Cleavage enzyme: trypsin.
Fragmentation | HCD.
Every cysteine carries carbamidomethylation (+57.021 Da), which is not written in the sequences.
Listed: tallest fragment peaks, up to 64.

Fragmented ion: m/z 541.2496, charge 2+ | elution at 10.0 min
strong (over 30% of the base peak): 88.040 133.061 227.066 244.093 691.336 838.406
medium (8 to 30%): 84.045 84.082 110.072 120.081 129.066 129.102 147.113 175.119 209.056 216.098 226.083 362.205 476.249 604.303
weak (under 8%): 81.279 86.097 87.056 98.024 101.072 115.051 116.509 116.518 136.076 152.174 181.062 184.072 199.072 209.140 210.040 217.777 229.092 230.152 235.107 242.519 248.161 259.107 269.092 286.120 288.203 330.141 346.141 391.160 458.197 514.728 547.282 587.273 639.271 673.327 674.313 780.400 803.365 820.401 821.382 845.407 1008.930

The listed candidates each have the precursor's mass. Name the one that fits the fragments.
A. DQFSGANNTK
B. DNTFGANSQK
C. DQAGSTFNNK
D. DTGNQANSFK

Answer: A

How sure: high, 99%
Annotation:
- 84.045: imm. Q-NH3
- 84.082: imm. K-NH3
- 87.056: imm. N
- 88.040: a1
- 101.072: imm. Q
- 120.081: imm. F
- 129.066: int. GA
- 129.102: y1-H2O
- 147.113: y1
- 216.098: a2
- 226.083: b2-H2O
- 227.066: b2-NH3
- 229.092: int. NN
- 230.152: y2-H2O
- 235.107: int. FS
- 244.093: b2
- 248.161: y2
- 330.141: int. NNT
- 362.205: y3
- 391.160: b3
- 476.249: y4
- 547.282: y5
- 587.273: y6-NH3
- 604.303: y6
- 673.327: y7-H2O
- 674.313: y7-NH3
- 691.336: y7
- 820.401: y8-H2O
- 821.382: y8-NH3
- 838.406: y8